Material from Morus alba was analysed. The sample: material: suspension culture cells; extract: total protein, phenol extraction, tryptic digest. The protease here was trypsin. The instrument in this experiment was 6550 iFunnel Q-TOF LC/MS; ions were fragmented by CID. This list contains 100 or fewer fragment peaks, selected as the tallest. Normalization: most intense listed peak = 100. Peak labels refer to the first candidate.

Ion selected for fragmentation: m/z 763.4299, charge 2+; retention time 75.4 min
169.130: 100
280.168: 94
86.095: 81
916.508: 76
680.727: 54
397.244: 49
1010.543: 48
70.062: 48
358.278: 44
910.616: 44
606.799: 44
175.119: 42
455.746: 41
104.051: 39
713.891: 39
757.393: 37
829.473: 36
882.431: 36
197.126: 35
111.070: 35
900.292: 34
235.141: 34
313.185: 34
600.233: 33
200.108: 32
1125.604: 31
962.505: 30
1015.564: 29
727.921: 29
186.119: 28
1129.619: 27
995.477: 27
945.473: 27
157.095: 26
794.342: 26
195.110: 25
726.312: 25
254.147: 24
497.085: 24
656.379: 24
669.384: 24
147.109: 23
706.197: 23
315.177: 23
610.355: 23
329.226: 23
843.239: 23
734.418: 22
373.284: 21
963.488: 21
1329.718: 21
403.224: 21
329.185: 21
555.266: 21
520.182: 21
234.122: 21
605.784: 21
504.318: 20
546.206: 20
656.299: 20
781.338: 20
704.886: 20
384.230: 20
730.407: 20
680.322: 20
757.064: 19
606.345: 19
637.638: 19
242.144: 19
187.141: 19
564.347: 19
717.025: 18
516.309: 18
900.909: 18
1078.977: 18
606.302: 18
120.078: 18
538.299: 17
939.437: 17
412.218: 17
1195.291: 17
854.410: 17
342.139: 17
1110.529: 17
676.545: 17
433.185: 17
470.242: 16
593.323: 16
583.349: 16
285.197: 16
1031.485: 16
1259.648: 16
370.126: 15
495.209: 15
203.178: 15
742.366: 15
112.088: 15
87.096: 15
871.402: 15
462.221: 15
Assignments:
70.062,Imm-P
86.095,Imm-L/I
169.130,a2
175.119,y1
197.126,b2
280.168,b3-H2O
313.185,internal VNV
397.244,b4
403.224,y3
412.218,internal PTVN
516.309,y4
593.323,b6-NH3
606.345,y11-NH3++
610.355,b6
656.379,y12-H2O++
704.886,y13-H2O++
713.891,y13++
730.407,y6
829.473,y7
916.508,y8
1010.543,b10
1015.564,y9
1129.619,y10
1329.718,y12
Candidate: VPTVNVSVVDLT(+27.99)VR
Confidence in the match: fairly confident
Modified residues: formylation on T12 | Molecular formula: C67H116N18O22 | Monoisotopic mass: 1524.8512 Da | Mass error: -3.9 ppm | Matched intensity: 35% | Protein match: glyceraldehyde-3-phosphate dehydrogenase (phosphorylating) (g3pdh, A0A1S6PVK8) | Protein positions: 65-78 | Observed mass: 1524.845 Da